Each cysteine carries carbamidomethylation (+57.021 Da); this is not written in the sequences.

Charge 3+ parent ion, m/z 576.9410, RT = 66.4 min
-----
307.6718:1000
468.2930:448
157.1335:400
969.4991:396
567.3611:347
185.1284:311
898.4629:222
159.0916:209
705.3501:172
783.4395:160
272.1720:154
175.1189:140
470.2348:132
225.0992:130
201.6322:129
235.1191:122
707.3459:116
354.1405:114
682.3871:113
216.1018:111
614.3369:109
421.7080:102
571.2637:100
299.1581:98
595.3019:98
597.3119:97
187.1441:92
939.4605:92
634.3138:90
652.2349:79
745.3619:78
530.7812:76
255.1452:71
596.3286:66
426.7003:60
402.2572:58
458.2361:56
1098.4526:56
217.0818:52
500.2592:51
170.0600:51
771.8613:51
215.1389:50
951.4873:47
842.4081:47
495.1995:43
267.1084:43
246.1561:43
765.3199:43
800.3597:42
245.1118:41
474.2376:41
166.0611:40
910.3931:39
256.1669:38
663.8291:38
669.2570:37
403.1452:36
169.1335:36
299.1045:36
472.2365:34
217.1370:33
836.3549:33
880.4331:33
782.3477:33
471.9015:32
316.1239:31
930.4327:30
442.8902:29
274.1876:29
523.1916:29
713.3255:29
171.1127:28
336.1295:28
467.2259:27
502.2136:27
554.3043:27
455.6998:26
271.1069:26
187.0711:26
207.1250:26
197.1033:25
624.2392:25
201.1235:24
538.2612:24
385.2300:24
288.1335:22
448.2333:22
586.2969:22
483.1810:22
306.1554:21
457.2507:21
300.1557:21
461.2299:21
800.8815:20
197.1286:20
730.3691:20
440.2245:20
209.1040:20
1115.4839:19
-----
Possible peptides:
#1 WESHEIAFDPDRAR	0.99
Modifications: none
Formula: C76H109N23O24
Explained intensity: 35%
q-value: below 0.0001
Species: Ruegeria pomeroyi
Observed mass: 1727.801 Da
Identified fragments:
  175.1189 y1
  246.1561 y2
  402.2572 y3
  201.6322 y3++
  614.3369 y5
  307.6718 y5++
  474.2376 y8++
  530.7812 y9++
  595.3019 y10++
  663.8291 y11++
  442.8902 y11+++
  707.3459 y12++
  471.9015 y12+++
  771.8613 y13++
  669.2570 b5
  782.3477 b6
  1115.4839 b9
  385.2300 y3-NH3
  500.2592 y4-NH3
  596.3286 y5-H2O
  597.3119 y5-NH3
  299.1581 y5-NH3++
  586.2969 y10-H2O++
  288.1335 a2
  571.2637 precursor-NH3+++
  336.1295 internal ESH-H2O
  354.1405 internal ESH
  440.2245 internal PDRA
  467.2259 internal SHEI
  483.1810 internal ESHE
  159.0916 immonium W
Likely co-fragmented peptide: ALADTDVPVPR (2+), giving b2 185.1284, b3 256.1669, y2 272.1720, y4 468.2930, b5 472.2365, y5 567.3611, y6 682.3871, y7 783.4395, y8 898.4629, y9 969.4991

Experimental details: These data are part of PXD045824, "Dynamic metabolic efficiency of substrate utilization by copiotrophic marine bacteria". The study's record names Alteromonas macleodii and Ruegeria pomeroyi DSS-3. Sample details: strain: DSS-3; material: cells; medium: glucose + acetate. Proteolysis was carried out with trypsin. Instrument | Orbitrap Fusion.